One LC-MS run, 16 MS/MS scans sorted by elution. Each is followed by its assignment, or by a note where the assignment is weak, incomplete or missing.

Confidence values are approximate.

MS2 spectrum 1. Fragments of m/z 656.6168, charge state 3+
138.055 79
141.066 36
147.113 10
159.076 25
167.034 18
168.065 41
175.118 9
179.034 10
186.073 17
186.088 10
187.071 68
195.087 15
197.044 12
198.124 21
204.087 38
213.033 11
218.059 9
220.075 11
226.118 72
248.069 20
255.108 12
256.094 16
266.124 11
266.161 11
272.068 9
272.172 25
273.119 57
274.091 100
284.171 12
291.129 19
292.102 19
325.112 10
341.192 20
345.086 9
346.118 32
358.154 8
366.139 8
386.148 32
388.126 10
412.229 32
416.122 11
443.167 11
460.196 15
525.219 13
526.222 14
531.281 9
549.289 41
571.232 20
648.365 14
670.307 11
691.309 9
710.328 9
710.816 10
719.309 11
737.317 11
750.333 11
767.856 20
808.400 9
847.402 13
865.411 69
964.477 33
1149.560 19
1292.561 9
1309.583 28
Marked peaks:
- 147.113: y1 +K
- 284.171: y2 +H
- 341.192: y3 +G
- 412.229: y4 +A
- 549.289: y5 +H
- 648.365: y6 +V
- 865.411: y8 +GC[Carbamidomethyl]
- 964.477: y9 +V
- 1149.560: y11 +GQ
- 1309.583: y12 +C[Carbamidomethyl]
- 767.856: y14++ +PQ
- 187.071: b2 +AD
- 266.161: y2-H2O
- 1292.561: y12-NH3
- 710.816: y13-NH3++
- 256.094: b3-H2O
- 416.122: b4-H2O
- 159.076: a2
- 266.124: internal-HAG
- 346.118: internal-QC[Carbamidomethyl]G
- 386.148: internal-C[Carbamidomethyl]PQ
- 443.167: internal-PQC[Carbamidomethyl]G
- 571.232: internal-PQC[Carbamidomethyl]GQ
Sequences that fit:
#1 ADSC[Carbamidomethyl]PQC[Carbamidomethyl]GQVGC[Carbamidomethyl]VHAGHK, 0.99
Theoretical neutral mass: 1966.8196 Da
Share of listed intensity explained: 39%
Peptide ends: one end was not made by the enzyme

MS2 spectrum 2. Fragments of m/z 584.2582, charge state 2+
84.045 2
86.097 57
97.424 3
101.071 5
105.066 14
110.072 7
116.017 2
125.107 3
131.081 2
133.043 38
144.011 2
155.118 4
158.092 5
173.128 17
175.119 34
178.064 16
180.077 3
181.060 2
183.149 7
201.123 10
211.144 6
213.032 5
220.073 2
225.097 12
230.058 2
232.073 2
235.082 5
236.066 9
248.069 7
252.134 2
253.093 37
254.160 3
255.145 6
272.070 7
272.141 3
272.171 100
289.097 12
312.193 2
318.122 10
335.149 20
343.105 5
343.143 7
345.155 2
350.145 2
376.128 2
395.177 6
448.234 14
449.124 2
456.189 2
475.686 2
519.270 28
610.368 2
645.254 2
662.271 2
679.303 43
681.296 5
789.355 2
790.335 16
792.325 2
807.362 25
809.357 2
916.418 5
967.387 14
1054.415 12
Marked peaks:
- 175.119: y1 +R
- 335.149: y2 +C[Carbamidomethyl]
- 448.234: y3 +L
- 519.270: y4 +A
- 679.303: y5 +C[Carbamidomethyl]
- 807.362: y6 +Q
- 967.387: y7 +C[Carbamidomethyl]
- 1054.415: y8 +S
- 201.123: b2 +LS
- 158.092: y1-NH3
- 318.122: y2-NH3
- 662.271: y5-NH3
- 790.335: y6-NH3
- 475.686: y7-NH3++
- 343.143: b3-H2O
- 173.128: a2
- 220.073: internal-SC[Carbamidomethyl]-CO
- 230.058: internal-SC[Carbamidomethyl]-H2O
- 232.073: internal-C[Carbamidomethyl]A
- 248.069: internal-SC[Carbamidomethyl]
- 289.097: internal-C[Carbamidomethyl]Q
- 376.128: internal-SC[Carbamidomethyl]Q
- 449.124: internal-C[Carbamidomethyl]QC[Carbamidomethyl]
- 84.045: immonium Q-NH3
- 86.097: immonium L/I
- 101.071: immonium Q
- 133.043: immonium C(cam)
Sequences that fit:
#1 LSC[Carbamidomethyl]QC[Carbamidomethyl]ALC[Carbamidomethyl]R, 0.99
Theoretical neutral mass: 1166.4995 Da
Share of listed intensity explained: 57%
Peptide ends: one end was not made by the enzyme

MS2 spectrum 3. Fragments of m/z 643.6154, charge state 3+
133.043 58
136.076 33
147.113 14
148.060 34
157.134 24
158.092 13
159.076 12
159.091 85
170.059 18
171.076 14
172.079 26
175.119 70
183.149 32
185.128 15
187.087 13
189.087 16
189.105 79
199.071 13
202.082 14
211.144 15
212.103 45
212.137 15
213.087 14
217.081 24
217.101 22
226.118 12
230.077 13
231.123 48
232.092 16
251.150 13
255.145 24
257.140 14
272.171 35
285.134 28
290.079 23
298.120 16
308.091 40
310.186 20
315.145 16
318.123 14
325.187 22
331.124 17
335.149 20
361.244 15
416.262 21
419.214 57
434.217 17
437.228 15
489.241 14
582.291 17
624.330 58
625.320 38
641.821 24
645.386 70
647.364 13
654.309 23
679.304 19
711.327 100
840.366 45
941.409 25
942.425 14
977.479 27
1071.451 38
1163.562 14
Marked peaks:
- 148.060: y1 +E
- 308.091: y2 +C[Carbamidomethyl]
- 437.228: b4
- 647.364: b6 +PI
- 977.479: b9 +NSE
- 489.241: b9++
- 1163.562: b10 +W
- 582.291: b10++
- 290.079: y2-H2O
- 419.214: b4-H2O
- 272.171: a3
- 325.187: internal-PIN
- 331.124: internal-NSE
- 133.043: immonium C(cam)
- 159.091: immonium W
Sequences that fit:
#1 GNKHPINSEWQTDNC[Carbamidomethyl]E, 0.85
#2 something unlisted, 0.15
Theoretical neutral mass: 1927.8119 Da
Share of listed intensity explained: 27%
Peptide ends: one end was not made by the enzyme

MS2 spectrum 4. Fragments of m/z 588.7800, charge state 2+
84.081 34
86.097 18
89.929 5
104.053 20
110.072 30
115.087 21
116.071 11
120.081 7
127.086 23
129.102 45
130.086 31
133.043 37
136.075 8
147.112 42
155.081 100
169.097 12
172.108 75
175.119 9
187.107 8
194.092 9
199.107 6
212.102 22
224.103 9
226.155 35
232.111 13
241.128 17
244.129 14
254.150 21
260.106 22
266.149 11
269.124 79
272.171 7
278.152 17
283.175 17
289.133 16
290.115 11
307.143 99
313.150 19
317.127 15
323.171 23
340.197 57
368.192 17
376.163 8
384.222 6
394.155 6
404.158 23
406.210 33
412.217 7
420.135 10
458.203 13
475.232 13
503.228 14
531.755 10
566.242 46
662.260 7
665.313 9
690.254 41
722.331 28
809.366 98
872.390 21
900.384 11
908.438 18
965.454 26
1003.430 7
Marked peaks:
- 147.112: y1 +K
- 307.143: y2 +C[Carbamidomethyl]
- 406.210: y3 +V
- 566.242: y4 +C[Carbamidomethyl]
- 665.313: y5 +V
- 722.331: y6 +G
- 809.366: y7 +S
- 908.438: y8 +V
- 965.454: y9 +G
- 531.755: y10++ +P
- 212.102: b3 +GGP
- 269.124: b4 +G
- 368.192: b5 +V
- 129.102: y1-H2O
- 130.086: y1-NH3
- 289.133: y2-H2O
- 290.115: y2-NH3
- 194.092: b3-H2O
- 241.128: a4
- 340.197: a5
- 244.129: internal-GVS
- 254.150: internal-PGV
- 317.127: internal-GVC[Carbamidomethyl]
- 404.158: internal-SGVC[Carbamidomethyl]
- 420.135: internal-C[Carbamidomethyl]VC[Carbamidomethyl]
- 84.081: immonium K-NH3
- 133.043: immonium C(cam)
Sequences that fit:
#1 GGPGVSGVC[Carbamidomethyl]VC[Carbamidomethyl]K, 0.99
Theoretical neutral mass: 1175.5427 Da
Share of listed intensity explained: 56%
Peptide ends: one end was not made by the enzyme

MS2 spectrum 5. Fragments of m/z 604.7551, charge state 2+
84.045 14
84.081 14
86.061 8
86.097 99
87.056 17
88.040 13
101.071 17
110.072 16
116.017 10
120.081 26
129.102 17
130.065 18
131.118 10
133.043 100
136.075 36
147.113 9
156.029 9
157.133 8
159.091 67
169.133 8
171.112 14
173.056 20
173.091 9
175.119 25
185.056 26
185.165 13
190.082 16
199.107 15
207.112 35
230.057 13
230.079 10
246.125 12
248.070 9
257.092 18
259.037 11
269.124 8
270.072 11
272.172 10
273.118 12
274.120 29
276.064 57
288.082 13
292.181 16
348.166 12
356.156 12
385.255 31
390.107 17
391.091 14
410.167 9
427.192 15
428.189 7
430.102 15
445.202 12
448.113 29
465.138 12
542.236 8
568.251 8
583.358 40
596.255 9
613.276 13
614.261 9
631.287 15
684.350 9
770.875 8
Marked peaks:
- 190.082: y2 +NG
- 465.138: y4 +C[Carbamidomethyl]D
- 274.120: b2 +WS
- 631.287: b6
- 173.056: y2-NH3
- 288.082: y3-NH3
- 448.113: y4-NH3
- 542.236: b5-H2O
- 613.276: b6-H2O
- 614.261: b6-NH3
- 246.125: a2
- 273.118: internal-SGQ
- 390.107: internal-C[Carbamidomethyl]DN
- 84.045: immonium Q-NH3
- 86.097: immonium L/I
- 87.056: immonium N
- 88.040: immonium D
- 101.071: immonium Q
- 133.043: immonium C(cam)
- 159.091: immonium W
Sequences that fit:
#1 WSGQTAIC[Carbamidomethyl]DNG, 0.80
#2 something unlisted, 0.20

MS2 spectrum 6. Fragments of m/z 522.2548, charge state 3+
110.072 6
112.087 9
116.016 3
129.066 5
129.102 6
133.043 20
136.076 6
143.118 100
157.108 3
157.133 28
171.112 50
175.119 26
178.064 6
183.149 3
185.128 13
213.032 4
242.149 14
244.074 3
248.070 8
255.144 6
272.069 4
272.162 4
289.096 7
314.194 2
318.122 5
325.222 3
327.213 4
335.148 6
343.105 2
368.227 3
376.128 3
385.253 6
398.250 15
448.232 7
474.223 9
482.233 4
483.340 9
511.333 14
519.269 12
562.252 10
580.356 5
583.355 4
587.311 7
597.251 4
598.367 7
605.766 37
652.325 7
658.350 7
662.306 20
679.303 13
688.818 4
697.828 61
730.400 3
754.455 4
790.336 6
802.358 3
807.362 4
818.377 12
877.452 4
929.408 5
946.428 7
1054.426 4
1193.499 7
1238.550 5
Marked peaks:
- 175.119: y1 +R
- 482.233: y7++
- 562.252: y8++ +C[Carbamidomethyl]
- 605.766: y9++ +S
- 662.306: y10++ +L
- 697.828: y11++ +A
- 171.112: b2 +AV
- 242.149: b3 +A
- 157.108: y1-H2O
- 314.194: y2-NH3
- 474.223: y3-NH3
- 587.311: y4-NH3
- 658.350: y5-NH3
- 818.377: y6-NH3
- 946.428: y7-NH3
- 1193.499: y9-NH3
- 597.251: y9-NH3++
- 688.818: y11-H2O++
- 143.118: a2
- 157.133: internal-AL-CO
- 185.128: internal-AL
- 248.070: internal-SC[Carbamidomethyl]
- 272.162: internal-ALS
- 289.096: internal-C[Carbamidomethyl]Q
- 376.128: internal-SC[Carbamidomethyl]Q
- 112.087: immonium R-NH3
- 133.043: immonium C(cam)
Sequences that fit:
#1 AVALSC[Carbamidomethyl]QC[Carbamidomethyl]ALC[Carbamidomethyl]RR, 0.99
Theoretical neutral mass: 1563.7432 Da
Share of listed intensity explained: 69%
Peptide ends: one end was not made by the enzyme

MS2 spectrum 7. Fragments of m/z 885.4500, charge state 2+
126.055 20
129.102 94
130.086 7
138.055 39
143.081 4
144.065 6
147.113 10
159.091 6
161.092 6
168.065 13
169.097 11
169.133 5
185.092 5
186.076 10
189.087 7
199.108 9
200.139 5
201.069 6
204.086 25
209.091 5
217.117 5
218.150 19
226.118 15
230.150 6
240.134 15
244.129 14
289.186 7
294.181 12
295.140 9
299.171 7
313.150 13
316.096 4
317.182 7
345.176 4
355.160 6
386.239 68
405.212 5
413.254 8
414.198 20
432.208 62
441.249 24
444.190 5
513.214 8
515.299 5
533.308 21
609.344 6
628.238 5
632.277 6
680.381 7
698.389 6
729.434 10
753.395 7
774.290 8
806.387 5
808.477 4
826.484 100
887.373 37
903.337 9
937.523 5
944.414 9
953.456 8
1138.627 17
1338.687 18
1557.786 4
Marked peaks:
- 147.113: y1 +K
- 218.150: y2 +A
- 289.186: y3 +A
- 386.239: y4 +P
- 533.308: y5 +F
- 729.434: y7 +PV
- 826.484: y8 +P
- 1138.627: y11 +PSQ
- 1338.687: y13 +PC
- 189.087: b2 +ST
- 317.182: b3 +K
- 432.208: b4 +D
- 632.277: b6 +PC
- 944.414: b9 +PSQ
- 129.102: y1-H2O
- 130.086: y1-NH3
- 200.139: y2-H2O
- 299.171: b3-H2O
- 414.198: b4-H2O
- 161.092: a2
- 143.081: internal-AA
- 169.097: internal-PA
- 185.092: internal-PS
- 201.069: internal-PC
- 226.118: internal-QP
- 230.150: internal-TK
- 240.134: internal-PAA
- 244.129: internal-KD
- 294.181: internal-PPV
- 295.140: internal-PSQ-H2O
- 313.150: internal-PSQ
- 316.096: internal-DPC
- 345.176: internal-TKD
- 441.249: internal-PPVF
- 444.190: internal-KDPC
- 513.214: internal-PCPSQ
- 609.344: internal-PPVFPA
Sequences that fit:
#1 STKDPCPSQPPVFPAAK, 0.99
Theoretical neutral mass: 1768.8818 Da
Share of listed intensity explained: 71%

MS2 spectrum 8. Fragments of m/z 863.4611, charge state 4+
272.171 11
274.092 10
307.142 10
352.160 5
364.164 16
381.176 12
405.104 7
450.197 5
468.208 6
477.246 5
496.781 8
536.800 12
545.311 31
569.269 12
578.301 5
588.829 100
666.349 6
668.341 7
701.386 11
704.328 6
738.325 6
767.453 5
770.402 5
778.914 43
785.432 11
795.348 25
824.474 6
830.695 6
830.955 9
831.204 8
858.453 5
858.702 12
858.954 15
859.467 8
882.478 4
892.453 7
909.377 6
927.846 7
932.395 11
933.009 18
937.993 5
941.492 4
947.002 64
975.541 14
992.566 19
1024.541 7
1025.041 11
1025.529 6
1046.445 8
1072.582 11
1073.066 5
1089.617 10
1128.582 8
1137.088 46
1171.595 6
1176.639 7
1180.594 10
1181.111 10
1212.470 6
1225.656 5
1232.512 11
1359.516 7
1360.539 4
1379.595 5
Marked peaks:
- 272.171: y2 +PR
- 767.453: y6
- 824.474: y7 +G
- 992.566: y9 +PA
- 496.781: y9++
- 1089.617: y10 +P
- 545.311: y10++
- 1176.639: y11 +S
- 588.829: y11++
- 778.914: y15++
- 1024.541: y20++
- 927.846: y27+++
- 830.695: y32++++
- 569.269: b5
- 668.341: b6 +V
- 975.541: b9 +PPL
- 701.386: b13++
- 785.432: b15++ +PA
- 882.478: b17++ +PP
- 947.002: b18++ +E
- 1137.088: b22++
- 1180.594: b23++ +S
- 1072.582: y10-NH3
- 536.800: y10-NH3++
- 770.402: y15-NH3++
- 937.993: b18-H2O++
- 1128.582: b22-NH3++
- 1171.595: b23-H2O++
- 858.453: precursor-H2O++++
- 858.702: precursor-NH3++++
- 381.176: internal-PPAD
- 468.208: internal-PPADS
- 858.954: precursor-NH3++++ isotope
- 1025.041: y20++ isotope
Sequences that fit:
#1 EAPRDVPPLQAARPAPPEPPADSPPAGPLERPR as its M+2 isotope, 0.90
Theoretical neutral mass: 3447.8011 Da
Share of listed intensity explained: 69%

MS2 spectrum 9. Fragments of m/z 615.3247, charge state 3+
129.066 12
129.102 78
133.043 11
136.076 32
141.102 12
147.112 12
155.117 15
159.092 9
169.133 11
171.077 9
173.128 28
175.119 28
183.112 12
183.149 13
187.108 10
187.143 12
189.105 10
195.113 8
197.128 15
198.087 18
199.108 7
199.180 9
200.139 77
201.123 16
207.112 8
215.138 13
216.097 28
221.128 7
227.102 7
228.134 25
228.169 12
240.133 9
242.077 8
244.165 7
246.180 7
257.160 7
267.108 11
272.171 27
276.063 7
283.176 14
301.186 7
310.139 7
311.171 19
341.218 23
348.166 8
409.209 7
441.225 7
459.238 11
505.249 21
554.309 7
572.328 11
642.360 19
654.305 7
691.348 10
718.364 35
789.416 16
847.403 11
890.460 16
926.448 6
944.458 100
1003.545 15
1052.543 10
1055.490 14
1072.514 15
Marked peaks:
- 175.119: y1 +R
- 505.249: y4 +GWS
- 718.364: y7 +GGV
- 847.403: y8 +E
- 944.458: y9 +P
- 1072.514: y10 +Q
- 926.448: y9-H2O
- 1055.490: y10-NH3
- 244.165: a3
- 133.043: immonium C(cam)
- 159.092: immonium W
Sequences that fit:
#1 ASLLC[Carbamidomethyl]VKQPEGGVGWSR, 0.90
Theoretical neutral mass: 1842.9411 Da
Share of listed intensity explained: 24%
Peptide ends: one end was not made by the enzyme

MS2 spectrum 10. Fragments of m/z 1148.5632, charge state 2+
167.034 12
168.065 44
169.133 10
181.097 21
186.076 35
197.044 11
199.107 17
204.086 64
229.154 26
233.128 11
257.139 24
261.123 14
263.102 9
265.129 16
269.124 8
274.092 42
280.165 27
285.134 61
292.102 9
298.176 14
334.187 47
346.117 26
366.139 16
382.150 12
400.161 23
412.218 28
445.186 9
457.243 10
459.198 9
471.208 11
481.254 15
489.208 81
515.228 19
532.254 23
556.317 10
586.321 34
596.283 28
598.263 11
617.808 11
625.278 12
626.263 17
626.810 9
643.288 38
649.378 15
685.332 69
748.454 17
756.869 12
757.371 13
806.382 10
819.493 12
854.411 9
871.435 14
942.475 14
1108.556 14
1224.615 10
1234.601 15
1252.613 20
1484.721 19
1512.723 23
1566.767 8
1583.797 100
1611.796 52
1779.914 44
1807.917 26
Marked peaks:
- 489.208: y4
- 685.332: y6 +PV
- 649.378: b5
- 748.454: b6 +V
- 819.493: b7 +A
- 1108.556: b9 +C[Carbamidomethyl]E
- 1252.613: b11 +GS
- 626.810: b11++
- 1512.723: b13 +PY
- 756.869: b13++
- 1611.796: b14 +V
- 1807.917: b16 +PV
- 269.124: b2-NH3
- 1234.601: b11-H2O
- 617.808: b11-H2O++
- 1224.615: a11
- 1583.797: a14
- 1779.914: a16
- 334.187: internal-PVH
- 400.161: internal-HFD
- 457.243: internal-PYVP
- 481.254: internal-PVHF
- 556.317: internal-PYVPV
- 596.283: internal-PVHFD
- 757.371: b13++ isotope
Sequences that fit:
#1 ERHIIVAC[Carbamidomethyl]EGSPYVPVHFDA, 0.90
Theoretical neutral mass: 2295.1106 Da
Share of listed intensity explained: 46%
Peptide ends: one end was not made by the enzyme

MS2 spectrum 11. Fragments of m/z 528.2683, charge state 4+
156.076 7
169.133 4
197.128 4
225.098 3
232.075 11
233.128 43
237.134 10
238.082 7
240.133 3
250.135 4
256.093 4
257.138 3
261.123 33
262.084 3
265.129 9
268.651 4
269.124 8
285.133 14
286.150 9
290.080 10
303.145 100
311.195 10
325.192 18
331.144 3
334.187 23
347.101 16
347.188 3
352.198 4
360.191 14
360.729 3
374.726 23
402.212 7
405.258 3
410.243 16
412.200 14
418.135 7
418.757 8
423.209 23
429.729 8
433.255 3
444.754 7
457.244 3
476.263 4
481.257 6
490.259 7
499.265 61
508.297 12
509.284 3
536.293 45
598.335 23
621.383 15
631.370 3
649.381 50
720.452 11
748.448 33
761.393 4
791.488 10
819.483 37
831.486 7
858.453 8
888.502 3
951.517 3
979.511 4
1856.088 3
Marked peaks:
- 303.145: y2 +HF
- 402.212: y3 +V
- 499.265: y4 +P
- 250.135: y4++
- 598.335: y5 +V
- 761.393: y6 +Y
- 858.453: y7 +P
- 429.729: y7++
- 286.150: b2 +ER
- 423.209: b3 +H
- 536.293: b4 +I
- 268.651: b4++
- 649.381: b5 +I
- 325.192: b5++
- 748.448: b6 +V
- 374.726: b6++
- 819.483: b7 +A
- 410.243: b7++
- 979.511: b8 +C[Carbamidomethyl]
- 490.259: b8++
- 285.133: y2-H2O
- 269.124: b2-NH3
- 631.370: b5-H2O
- 481.257: b8-H2O++
- 508.297: a4
- 621.383: a5
- 720.452: a6
- 791.488: a7
- 951.517: a8
- 169.133: internal-VP-CO
- 197.128: internal-VP
- 232.075: internal-AC[Carbamidomethyl]
- 233.128: internal-PY-CO
- 237.134: internal-VH
- 261.123: internal-PY
- 262.084: internal-C[Carbamidomethyl]E-CO
- 290.080: internal-C[Carbamidomethyl]E
- 331.144: internal-VAC[Carbamidomethyl]
- 334.187: internal-PVH
- 347.101: internal-C[Carbamidomethyl]EG
- 360.191: internal-PYV
- 418.135: internal-AC[Carbamidomethyl]EG
- 433.255: internal-VPVH
- 457.244: internal-PYVP
Sequences that fit:
#1 ERHIIVAC[Carbamidomethyl]EGSPYVPVHF, 0.99
Theoretical neutral mass: 2109.0466 Da
Share of listed intensity explained: 88%
Peptide ends: one end was not made by the enzyme

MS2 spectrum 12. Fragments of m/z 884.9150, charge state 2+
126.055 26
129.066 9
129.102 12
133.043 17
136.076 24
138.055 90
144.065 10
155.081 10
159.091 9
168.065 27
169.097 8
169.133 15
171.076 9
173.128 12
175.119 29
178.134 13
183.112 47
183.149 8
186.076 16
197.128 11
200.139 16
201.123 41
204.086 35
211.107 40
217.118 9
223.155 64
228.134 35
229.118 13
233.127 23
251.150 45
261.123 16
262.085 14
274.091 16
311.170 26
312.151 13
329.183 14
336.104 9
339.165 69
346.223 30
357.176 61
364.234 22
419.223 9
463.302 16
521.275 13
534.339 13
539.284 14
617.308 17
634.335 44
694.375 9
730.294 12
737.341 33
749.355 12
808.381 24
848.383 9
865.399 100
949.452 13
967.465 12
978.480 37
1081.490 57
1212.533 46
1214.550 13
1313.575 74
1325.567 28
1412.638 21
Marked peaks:
- 175.119: y1 +R
- 634.335: y5
- 737.341: y6 +C
- 808.381: y7 +A
- 865.399: y8 +G
- 978.480: y9 +I
- 1081.490: y10 +C
- 1212.533: y11 +M
- 1313.575: y12 +T
- 1412.638: y13 +V
- 229.118: b2 +EV
- 357.176: b3 +Q
- 617.308: y5-NH3
- 211.107: b2-H2O
- 339.165: b3-H2O
- 539.284: b5-H2O
- 1214.550: b12-H2O
- 201.123: a2
- 329.183: a3
- 129.066: internal-GA
- 200.139: internal-VQ-CO
- 228.134: internal-VQ
- 336.104: internal-TMC
Sequences that fit:
#1 EVQVTMCIGACPSQFR, 0.99
Theoretical neutral mass: 1767.8106 Da
Share of listed intensity explained: 50%

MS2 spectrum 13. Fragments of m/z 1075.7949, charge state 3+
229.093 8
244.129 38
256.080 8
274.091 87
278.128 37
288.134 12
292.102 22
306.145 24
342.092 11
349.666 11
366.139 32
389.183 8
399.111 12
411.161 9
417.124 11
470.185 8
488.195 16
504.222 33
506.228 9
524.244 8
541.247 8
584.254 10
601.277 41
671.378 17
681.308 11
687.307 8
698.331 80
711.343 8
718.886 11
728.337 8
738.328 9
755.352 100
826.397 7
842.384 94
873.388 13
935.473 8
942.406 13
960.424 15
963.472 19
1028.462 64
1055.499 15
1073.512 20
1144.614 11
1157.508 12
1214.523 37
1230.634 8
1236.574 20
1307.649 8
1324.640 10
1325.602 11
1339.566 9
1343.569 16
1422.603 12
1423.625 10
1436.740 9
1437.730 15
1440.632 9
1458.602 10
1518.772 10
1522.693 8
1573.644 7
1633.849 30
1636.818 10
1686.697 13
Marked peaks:
- 278.128: y2 +CR
- 504.222: y4 +PE
- 601.277: y5 +P
- 698.331: y6 +P
- 349.666: y6++
- 755.352: y7 +G
- 842.384: y8 +S
- 1028.462: y9 +W
- 1157.508: y10 +E
- 1214.523: y11 +G
- 1343.569: y12 +E
- 1458.602: y13 +D
- 1686.697: y15 +NN
- 306.145: b3 +GFT
- 873.388: b8
- 960.424: b9 +S
- 1073.512: b10 +I
- 1236.574: b11 +Y
- 1339.566: b12 +C
- 1440.632: b13 +T
- 584.254: y5-NH3
- 681.308: y6-NH3
- 738.328: y7-NH3
- 506.228: y9-NH3++
- 288.134: b3-H2O
- 942.406: b9-H2O
- 1055.499: b10-H2O
- 1422.603: b13-H2O
- 229.093: internal-NN
- 411.161: internal-GEHS
Sequences that fit:
#1 GFTMIGEHSIYCTVNNDEGEWSGPPPECR, 0.99
Theoretical neutral mass: 3224.3638 Da
Share of listed intensity explained: 60%

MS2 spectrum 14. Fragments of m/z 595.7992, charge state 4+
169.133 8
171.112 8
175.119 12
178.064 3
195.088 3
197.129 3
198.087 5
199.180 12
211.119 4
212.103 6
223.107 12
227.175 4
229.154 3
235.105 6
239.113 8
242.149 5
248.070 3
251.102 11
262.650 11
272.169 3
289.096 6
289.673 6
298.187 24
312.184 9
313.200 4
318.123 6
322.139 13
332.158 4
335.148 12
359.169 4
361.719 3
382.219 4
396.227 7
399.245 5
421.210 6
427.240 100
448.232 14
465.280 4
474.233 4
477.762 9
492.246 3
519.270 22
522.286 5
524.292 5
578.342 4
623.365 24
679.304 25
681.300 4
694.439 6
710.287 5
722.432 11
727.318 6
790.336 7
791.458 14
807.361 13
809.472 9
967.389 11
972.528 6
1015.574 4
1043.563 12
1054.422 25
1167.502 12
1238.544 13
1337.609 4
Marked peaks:
- 175.119: y1 +R
- 335.148: y2 +C[Carbamidomethyl]
- 448.232: y3 +L
- 519.270: y4 +A
- 679.304: y5 +C[Carbamidomethyl]
- 807.361: y6 +Q
- 967.389: y7 +C[Carbamidomethyl]
- 1054.422: y8 +S
- 1167.502: y9 +L
- 1238.544: y10 +A
- 1337.609: y11 +V
- 313.200: b3 +RGV
- 427.240: b4 +N
- 524.292: b5 +P
- 262.650: b5++
- 623.365: b6 +V
- 312.184: b6++
- 722.432: b7 +V
- 361.719: b7++
- 972.528: b9 +SY
- 1043.563: b10 +A
- 522.286: b10++
- 318.123: y2-NH3
- 790.336: y6-NH3
- 791.458: b8-H2O
- 396.227: b8-H2O++
- 477.762: b9-H2O++
- 399.245: a4
- 694.439: a7
- 1015.574: a10
- 169.133: internal-PV-CO
- 171.112: internal-AV
- 197.129: internal-PV
- 212.103: internal-NP
- 223.107: internal-SY-CO
- 235.105: internal-YA
- 242.149: internal-AVA
- 248.070: internal-SC[Carbamidomethyl]
- 251.102: internal-SY
- 289.096: internal-C[Carbamidomethyl]Q
- 322.139: internal-SYA
- 421.210: internal-VSYA
Sequences that fit:
#1 RGVNPVVSYAVALSC[Carbamidomethyl]QC[Carbamidomethyl]ALC[Carbamidomethyl]R, 0.99
Theoretical neutral mass: 2379.1610 Da
Share of listed intensity explained: 80%
Peptide ends: one end was not made by the enzyme

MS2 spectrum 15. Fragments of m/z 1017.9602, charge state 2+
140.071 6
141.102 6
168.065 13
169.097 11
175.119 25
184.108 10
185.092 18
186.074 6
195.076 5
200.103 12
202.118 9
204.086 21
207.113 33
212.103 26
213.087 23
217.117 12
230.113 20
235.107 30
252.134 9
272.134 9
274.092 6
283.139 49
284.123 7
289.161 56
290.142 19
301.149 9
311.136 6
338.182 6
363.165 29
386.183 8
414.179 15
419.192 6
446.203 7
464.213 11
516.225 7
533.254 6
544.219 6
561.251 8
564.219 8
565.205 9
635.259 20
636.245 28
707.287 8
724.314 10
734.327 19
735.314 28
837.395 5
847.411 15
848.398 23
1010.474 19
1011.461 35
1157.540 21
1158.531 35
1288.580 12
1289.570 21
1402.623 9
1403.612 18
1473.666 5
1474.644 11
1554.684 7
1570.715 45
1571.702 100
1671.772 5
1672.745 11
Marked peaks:
- 175.119: y1 +R
- 289.161: y2 +N
- 564.219: y4 +C[Carbamidomethyl]D
- 635.259: y5 +A
- 734.327: y6 +V
- 847.411: y7 +I
- 1010.474: y8 +Y
- 1157.540: y9 +F
- 1288.580: y10 +M
- 1403.612: y11 +N[Deamidated]
- 1474.644: y12 +A
- 1571.702: y13 +P
- 1672.745: y14 +T
- 235.107: b2 +YA
- 363.165: b3 +Q
- 464.213: b4 +T
- 272.134: y2-NH3
- 1554.684: y13-NH3
- 446.203: b4-H2O
- 207.113: a2
- 141.102: internal-PA-CO
- 169.097: internal-PA
- 200.103: internal-AQ
- 202.118: internal-QT-CO
- 212.103: internal-QT-H2O
- 230.113: internal-QT
- 283.139: internal-AQT-H2O
- 284.123: internal-PAN[Deamidated]
- 301.149: internal-AQT
Sequences that fit:
#1 YAQTPAN[Deamidated]MFYIVAC[Carbamidomethyl]DNR, 0.30
#2 YAQTPANMFYIVAC[Carbamidomethyl]DN[Deamidated]R, 0.20
#3 something unlisted, 0.50
The site of the modification is ambiguous.

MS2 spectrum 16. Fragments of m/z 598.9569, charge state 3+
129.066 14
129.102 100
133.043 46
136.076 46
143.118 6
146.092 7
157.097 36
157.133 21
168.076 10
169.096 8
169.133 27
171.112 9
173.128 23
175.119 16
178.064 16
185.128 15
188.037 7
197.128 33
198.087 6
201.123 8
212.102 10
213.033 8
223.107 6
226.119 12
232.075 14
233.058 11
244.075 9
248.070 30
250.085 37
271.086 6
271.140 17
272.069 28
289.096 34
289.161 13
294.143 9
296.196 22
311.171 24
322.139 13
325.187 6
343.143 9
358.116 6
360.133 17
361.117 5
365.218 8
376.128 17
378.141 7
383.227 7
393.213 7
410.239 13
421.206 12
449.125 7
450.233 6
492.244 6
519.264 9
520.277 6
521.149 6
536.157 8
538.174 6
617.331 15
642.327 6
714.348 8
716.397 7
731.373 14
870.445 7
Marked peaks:
- 250.085: y2 +C[Carbamidomethyl]A
- 378.141: y3 +Q
- 538.174: y4 +C[Carbamidomethyl]
- 157.097: b2 +GV
- 271.140: b3 +N
- 232.075: y2-H2O
- 360.133: y3-H2O
- 361.117: y3-NH3
- 521.149: y4-NH3
- 450.233: b5-NH3
- 129.102: a2
- 296.196: internal-PVV
- 311.171: internal-VNP
- 322.139: internal-SYA
- 358.116: internal-SC[Carbamidomethyl]Q-H2O
- 376.128: internal-SC[Carbamidomethyl]Q
- 383.227: internal-PVVS
- 410.239: internal-VNPV
- 421.206: internal-VSYA
- 449.125: internal-C[Carbamidomethyl]QC[Carbamidomethyl]
- 536.157: internal-SC[Carbamidomethyl]QC[Carbamidomethyl]
- 617.331: internal-PVVSYA
- 133.043: immonium C(cam)
- 136.076: immonium Y
Sequences that fit:
#1 GVNPVVSYAVALSC[Carbamidomethyl]QC[Carbamidomethyl]A, 0.85
#2 something unlisted, 0.15
Theoretical neutral mass: 1793.8440 Da
Share of listed intensity explained: 50%
Peptide ends: one end was not made by the enzyme

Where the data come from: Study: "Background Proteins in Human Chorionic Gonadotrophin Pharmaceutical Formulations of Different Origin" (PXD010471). Taxonomy: Homo sapiens. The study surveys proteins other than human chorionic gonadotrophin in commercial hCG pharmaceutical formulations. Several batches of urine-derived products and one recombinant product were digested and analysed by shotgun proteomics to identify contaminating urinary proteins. Formulations dissolved in 50 mM TEAB, reduced with DTT, alkylated with iodoacetamide, trypsin-digested overnight; LC-MS/MS on a Q Exactive. Digestion protease: trypsin. Recorded with HCD fragmentation (instrument: Q Exactive).